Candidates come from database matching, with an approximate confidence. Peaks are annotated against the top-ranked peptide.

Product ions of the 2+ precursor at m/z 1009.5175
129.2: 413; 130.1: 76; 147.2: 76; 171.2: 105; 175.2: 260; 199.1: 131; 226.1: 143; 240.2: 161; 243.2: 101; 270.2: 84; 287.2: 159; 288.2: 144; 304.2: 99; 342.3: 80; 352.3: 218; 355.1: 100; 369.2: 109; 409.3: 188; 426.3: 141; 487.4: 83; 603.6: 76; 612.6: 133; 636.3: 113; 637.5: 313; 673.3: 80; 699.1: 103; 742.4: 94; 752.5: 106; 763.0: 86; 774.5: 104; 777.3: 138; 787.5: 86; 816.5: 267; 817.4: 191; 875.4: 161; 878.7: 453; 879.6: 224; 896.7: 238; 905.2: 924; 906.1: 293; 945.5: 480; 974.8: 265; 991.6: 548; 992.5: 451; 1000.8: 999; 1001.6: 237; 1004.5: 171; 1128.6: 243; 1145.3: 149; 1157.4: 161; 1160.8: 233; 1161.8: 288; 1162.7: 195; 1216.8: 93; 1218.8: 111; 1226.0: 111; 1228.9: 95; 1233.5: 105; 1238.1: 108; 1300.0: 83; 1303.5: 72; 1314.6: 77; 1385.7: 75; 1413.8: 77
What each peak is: 1000.8 precursor-H2O^2; 175.2 y1; 1128.6 y12; 352.3 y3-NH3; 409.3 y4-NH3; 287.2 b2-NH3; 426.3 y4; 777.3 b7; 369.2 y3; 304.2 b2; 673.3 b6-NH3; 1385.7 y15
Call: FRSQNGSLGSSVMAAVGPPR
Match confidence: probable
Competing matches: none
Mods: none
Monoisotopic mass: 2017.0163 Da
Precursor error: +2.0 ppm
Share of listed intensity explained: 22%
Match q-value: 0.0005
Species: Mus musculus
Observed mass: 2017.020 Da
Order not fixed by the main ion series: F1-R2, S3-N5, G6-S7, G9-V16

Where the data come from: This one is from Mus musculus. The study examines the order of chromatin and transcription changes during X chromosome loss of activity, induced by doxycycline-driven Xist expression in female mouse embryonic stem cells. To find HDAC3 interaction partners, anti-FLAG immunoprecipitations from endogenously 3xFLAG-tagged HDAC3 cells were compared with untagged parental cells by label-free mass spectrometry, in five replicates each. Conditions of this sample: strain: TX1072 female embryonic stem cell line or derived clone; material: embryonic stem cell nuclear extract; extract: anti-FLAG immunoprecipitation, on-bead digest. The protease here was trypsin. Spectra were acquired by HCD fragmentation; the instrument was Orbitrap Fusion. The fragment scans are low resolution (about ±0.5 m/z).